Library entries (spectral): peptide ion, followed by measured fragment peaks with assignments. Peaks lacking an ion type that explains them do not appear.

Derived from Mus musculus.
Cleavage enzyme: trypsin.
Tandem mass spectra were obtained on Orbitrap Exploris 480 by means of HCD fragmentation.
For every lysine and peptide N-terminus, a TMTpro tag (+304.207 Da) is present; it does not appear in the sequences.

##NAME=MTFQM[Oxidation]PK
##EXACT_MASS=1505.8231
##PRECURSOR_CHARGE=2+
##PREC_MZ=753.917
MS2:
- 305.212 (149) (whole tag)
- 408.259 (119) (a1)
- 436.253 (311) (b1)
- 451.318 (150) (y1)
- 509.306 (43) (a2)
- 537.301 (235) (b2)
- 548.371 (999) (y2)
- 631.407 (297) (y3-CH4SO)
- 656.373 (219) (a3)
- 666.357 (52) (b3-H2O)
- 684.369 (223) (b3)
- 695.406 (82) (y3)
- 721.917 (559) (p-CH4SO 2+)
- 759.467 (50) (y4-CH4SO)
- 784.431 (198) (a4)
- 812.427 (579) (b4)
- 895.464 (292) (b5-CH4SO)
- 906.534 (137) (y5-CH4SO)
- 959.463 (82) (b5)
- 1007.579 (128) (y6-CH4SO)
Estimated confidence: high, 99%

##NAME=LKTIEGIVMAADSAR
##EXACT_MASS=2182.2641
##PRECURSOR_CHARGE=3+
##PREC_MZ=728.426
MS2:
- 158.092 (101) (y1-NH3)
- 175.118 (459) (y1)
- 305.213 (273) (whole tag)
- 316.160 (59) (y3-NH3)
- 333.186 (999) (y3)
- 390.302 (121) (a1)
- 418.296 (278) (b1)
- 425.802 (135) (b2 2+)
- 448.211 (75) (y4)
- 476.325 (180) (b3 2+)
- 519.250 (88) (y5)
- 532.867 (115) (b4 2+)
- 590.286 (183) (y6)
- 597.389 (147) (b5 2+)
- 625.898 (429) (b6 2+)
- 682.441 (325) (b7 2+)
- 721.326 (226) (y7)
- 731.975 (287) (b8 2+)
- 820.393 (306) (y8)
- 883.484 (75) (y14 2+)
- 933.471 (57) (y9)
- 990.498 (573) (y10)
- 1119.541 (359) (y11)
- 1232.622 (184) (y12)
- 1333.671 (250) (y13)
Estimated confidence: high, 99%

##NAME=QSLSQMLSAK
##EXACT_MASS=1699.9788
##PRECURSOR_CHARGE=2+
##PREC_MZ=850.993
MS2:
- 216.097 (72) (internal SQ)
- 305.213 (441) (whole tag)
- 405.276 (215) (a1)
- 433.271 (968) (b1)
- 451.318 (837) (y1)
- 492.308 (146) (a2)
- 502.292 (72) (b2-H2O)
- 520.303 (584) (b2)
- 522.355 (591) (y2)
- 605.392 (274) (a3)
- 609.386 (999) (y3)
- 615.376 (121) (b3-H2O)
- 633.386 (589) (b3)
- 692.422 (63) (a4)
- 702.408 (95) (b4-H2O)
- 720.417 (466) (b4)
- 722.469 (480) (y4)
- 820.479 (190) (a5)
- 830.466 (179) (b5-H2O)
- 841.987 (82) (p-H2O 2+)
- 842.483 (106) (p-NH3 2+)
- 848.476 (807) (b5)
- 853.510 (398) (y5)
- 951.522 (137) (a6)
- 964.548 (86) (y6-NH3)
- 979.516 (838) (b6)
- 981.567 (146) (y6)
- 1064.604 (69) (a7)
- 1068.599 (351) (y7)
- 1092.599 (615) (b7)
- 1161.622 (110) (b8-H2O)
- 1179.631 (311) (b8)
- 1181.690 (101) (y8)
- 1232.656 (127) (b9-H2O)
- 1250.665 (152) (b9)
- 1268.715 (273) (y9)
Estimated confidence: high, 99%

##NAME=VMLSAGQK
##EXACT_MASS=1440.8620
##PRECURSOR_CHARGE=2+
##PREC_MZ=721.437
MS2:
- 305.213 (374) (whole tag)
- 376.286 (485) (a1)
- 404.281 (999) (b1)
- 451.318 (491) (y1)
- 507.327 (41) (a2)
- 535.321 (780) (b2)
- 562.350 (50) (y2-NH3)
- 579.376 (141) (y2)
- 619.370 (54) (y3-NH3)
- 620.410 (132) (a3)
- 636.398 (625) (y3)
- 648.405 (504) (b3)
- 707.436 (395) (y4)
- 717.425 (69) (b4-H2O)
- 735.437 (421) (b4)
- 778.479 (36) (a5)
- 788.465 (109) (b5-H2O)
- 794.466 (565) (y5)
- 806.474 (268) (b5)
- 863.495 (208) (b6)
- 907.550 (281) (y6)
- 963.558 (64) (a7)
- 991.553 (229) (b7)
- 1038.590 (351) (y7)
Estimated confidence: high, 99%